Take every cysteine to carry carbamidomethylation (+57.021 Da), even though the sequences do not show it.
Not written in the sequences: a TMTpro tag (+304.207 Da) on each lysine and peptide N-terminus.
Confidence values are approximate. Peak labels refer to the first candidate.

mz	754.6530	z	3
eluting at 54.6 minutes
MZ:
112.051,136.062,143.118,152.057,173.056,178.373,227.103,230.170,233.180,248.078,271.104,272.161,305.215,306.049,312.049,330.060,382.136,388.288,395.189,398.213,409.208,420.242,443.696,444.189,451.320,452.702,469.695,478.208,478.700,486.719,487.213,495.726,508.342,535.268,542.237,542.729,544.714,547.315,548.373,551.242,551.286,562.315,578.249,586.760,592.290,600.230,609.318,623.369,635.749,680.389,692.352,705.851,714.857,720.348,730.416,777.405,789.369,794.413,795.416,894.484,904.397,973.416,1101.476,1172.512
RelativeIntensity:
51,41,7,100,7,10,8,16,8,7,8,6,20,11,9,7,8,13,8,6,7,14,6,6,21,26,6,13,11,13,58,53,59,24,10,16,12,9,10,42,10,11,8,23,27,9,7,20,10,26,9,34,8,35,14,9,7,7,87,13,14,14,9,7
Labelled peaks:
  451.32 y1
  508.34 y2
  623.37 y3
  680.39 y4
  795.42 y5
  398.21 y5(2+)
  894.48 y6
  420.24 b1
  535.27 b2
  592.29 b3
  720.35 b4
  777.41 y5-H2O
  789.37 b5-H3PO4
  904.40 b6-H3PO4
  692.35 a4
  305.22 tag ion
Candidate peptides:
1. DDGQS[+79.9663]DS[+79.9663]QAVDGDGK, confident, 99%
PTMs: phosphorylation on S5 and phosphorylation on S7 | Formula: C72[13C]14H140N20[15N]4O42P2 | Calculated mass: 2260.9383 Da | Share of listed intensity explained: 33% | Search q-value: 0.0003 | Protein: Chromogranin-A (Chga, P26339) | Protein positions: 276-290 | Protein's organism: Mus musculus | Measured neutral mass: 2260.937 Da | Stretches of unproven order: S5-A9

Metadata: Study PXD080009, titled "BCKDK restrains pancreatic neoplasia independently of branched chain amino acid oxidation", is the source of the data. The material is from Mus musculus. Sample details: material: pancreas tissue; extract: phosphopeptide enrichment (Fe-NTA). Peptides were produced with trypsin as the protease. The measurements used Orbitrap Fusion Lumos as the mass spectrometer and HCD for fragmentation.